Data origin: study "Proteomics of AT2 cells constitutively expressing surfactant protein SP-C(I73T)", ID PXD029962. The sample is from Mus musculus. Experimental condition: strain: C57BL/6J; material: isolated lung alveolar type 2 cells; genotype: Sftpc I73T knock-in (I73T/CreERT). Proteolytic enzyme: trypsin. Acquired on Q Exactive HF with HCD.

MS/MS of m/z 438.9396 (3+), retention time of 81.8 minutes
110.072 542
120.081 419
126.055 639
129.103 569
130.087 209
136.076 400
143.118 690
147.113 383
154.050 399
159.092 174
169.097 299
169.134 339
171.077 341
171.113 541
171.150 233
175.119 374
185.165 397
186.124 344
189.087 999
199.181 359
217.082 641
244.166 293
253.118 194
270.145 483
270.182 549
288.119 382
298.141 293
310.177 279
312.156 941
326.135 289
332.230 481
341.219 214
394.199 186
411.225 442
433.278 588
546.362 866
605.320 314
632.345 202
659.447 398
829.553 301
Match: SEAVVAVLLTK[Carbamidomethyl]K
Certainty: 0.90
Calculated monoisotopic mass: 1313.7919 Da | Intensity explained: 39% | Bonds covered: 8 of 11 | Protein match: Fatty acid synthase (Fasn, P19096) | Position in protein: 225-236 | Precursor neutral mass: 1313.797 Da | Order not shown by the fragments: S1-E2, A6-V7
Fragment matches: 129.103 [y1-H2O], 130.087 [y1-NH3], 147.113 [y1], 189.087 [a2], 217.082 [b2], 270.182 [int. AVV], 288.119 [b3], 332.230 [y2], 341.219 [int. AVVA], 433.278 [y3], 546.362 [y4], 659.447 [y5], 829.553 [y7]